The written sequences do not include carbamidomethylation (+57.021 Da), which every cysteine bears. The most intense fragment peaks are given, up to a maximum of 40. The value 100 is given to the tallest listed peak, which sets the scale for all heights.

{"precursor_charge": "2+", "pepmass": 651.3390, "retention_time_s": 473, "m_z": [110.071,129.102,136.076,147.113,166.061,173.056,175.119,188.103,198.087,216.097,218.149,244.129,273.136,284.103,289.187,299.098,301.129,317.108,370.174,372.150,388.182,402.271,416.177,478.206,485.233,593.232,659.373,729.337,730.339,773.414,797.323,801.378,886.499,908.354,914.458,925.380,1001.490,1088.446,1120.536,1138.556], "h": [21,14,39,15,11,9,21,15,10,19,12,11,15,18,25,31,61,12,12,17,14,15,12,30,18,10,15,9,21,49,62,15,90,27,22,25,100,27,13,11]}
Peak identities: 886.499 y(8); 773.414 y(7); 299.098 b(4)-H2O; 289.187 y(3); 485.233 LNEQ internal; 372.150 NEQ internal; 147.113 y(1); 659.373 y(6); 402.271 y(4); 388.182 a(5); 129.102 y(1)-H2O; 317.108 b(4); 218.149 y(2); 416.177 b(5); 244.129 SGV internal; 173.056 b(2)
Shortlist:
1. GDSGVLNEQIAAK (prob. 99%)
Modified residues: none | Chemical formula: C54H92N16O21 | Calculated mass: 1300.6623 Da | Explained intensity: 37% | Bonds covered: 9 of 12 | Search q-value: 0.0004 | Stretches of unproven order: G1-D2, S3-G4, E8-Q9

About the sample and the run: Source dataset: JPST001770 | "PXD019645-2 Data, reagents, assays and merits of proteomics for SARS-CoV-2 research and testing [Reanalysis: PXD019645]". Enzymatic digestion was performed using trypsin. Measured on Orbitrap Fusion Lumos.